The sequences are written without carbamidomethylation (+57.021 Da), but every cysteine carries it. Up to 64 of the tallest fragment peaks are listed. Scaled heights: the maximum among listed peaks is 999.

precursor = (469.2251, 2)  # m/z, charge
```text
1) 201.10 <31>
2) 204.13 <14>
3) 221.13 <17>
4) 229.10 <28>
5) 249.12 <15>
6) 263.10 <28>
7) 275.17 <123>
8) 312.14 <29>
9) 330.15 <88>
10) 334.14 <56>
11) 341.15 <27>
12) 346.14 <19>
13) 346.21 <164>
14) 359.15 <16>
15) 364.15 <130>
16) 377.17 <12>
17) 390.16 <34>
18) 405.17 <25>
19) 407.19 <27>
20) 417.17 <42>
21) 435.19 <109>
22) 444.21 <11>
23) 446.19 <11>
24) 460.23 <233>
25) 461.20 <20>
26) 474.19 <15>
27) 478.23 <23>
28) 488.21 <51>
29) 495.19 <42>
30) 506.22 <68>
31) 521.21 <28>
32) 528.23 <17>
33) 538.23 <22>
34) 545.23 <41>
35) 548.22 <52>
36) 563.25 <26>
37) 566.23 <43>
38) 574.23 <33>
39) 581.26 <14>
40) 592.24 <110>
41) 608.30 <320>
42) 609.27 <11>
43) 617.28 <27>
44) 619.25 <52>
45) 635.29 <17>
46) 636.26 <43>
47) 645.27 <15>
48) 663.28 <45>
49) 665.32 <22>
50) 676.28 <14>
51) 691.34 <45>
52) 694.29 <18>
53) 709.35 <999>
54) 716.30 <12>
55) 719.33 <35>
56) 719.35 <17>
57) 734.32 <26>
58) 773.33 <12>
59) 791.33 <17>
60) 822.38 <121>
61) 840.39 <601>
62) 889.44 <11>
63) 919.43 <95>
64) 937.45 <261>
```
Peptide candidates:
- PMTFDAAGK, 0.99
Modified residues: none; Share of listed intensity explained: 75%; Bonds covered: 7 of 8; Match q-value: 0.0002; Protein's organism: Caulobacter vibrioides; Neutral mass: 936.436 Da; Peptide ends: one end was not made by the enzyme; Order not shown by the fragments: F4-D5
Fragment assignments:
| m/z | ion |
|---|---|
| 709.35 | y7 |
| 840.39 | y8 |
| 608.30 | y6 |
| 937.45 | prec |
| 346.21 | y4 |
| 364.15 | int TFD |
| 275.17 | y3 |
| 822.38 | y8-H2O |
| 592.24 | b5 |
| 435.19 | int TFDA |
| 330.15 | b3 |
| 334.14 | int FDA |
| 663.28 | b6 |
| 691.34 | y7-H2O |
| 495.19 | int MTFD |
| 574.23 | b5-H2O |
| 201.10 | a2 |
| 312.14 | b3-H2O |
| 229.10 | b2 |
| 263.10 | int FD |
| 734.32 | b7 |
| 405.17 | int FDAA |
| 346.14 | int TFD-H2O |
| 635.29 | a6 |
| 791.33 | b8 |
| 645.27 | b6-H2O |
| 249.12 | int TF |
| 204.13 | y2 |
| 773.33 | b8-H2O |
| 444.21 | y5-NH3 |

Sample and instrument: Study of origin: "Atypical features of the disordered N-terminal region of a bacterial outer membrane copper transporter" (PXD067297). The sample analysed here came from Caulobacter vibrioides NA1000. Periplasmic/OM extraction with Zwittergent, FASP digestion with trypsin or trypsin/Glu-C, nanoElute C18 column, timsTOF Pro PASEF, Mascot search. The sample: strain: NA1000; medium: PYE. The protein sample was treated with trypsin for digestion. The data come from timsTOF Pro.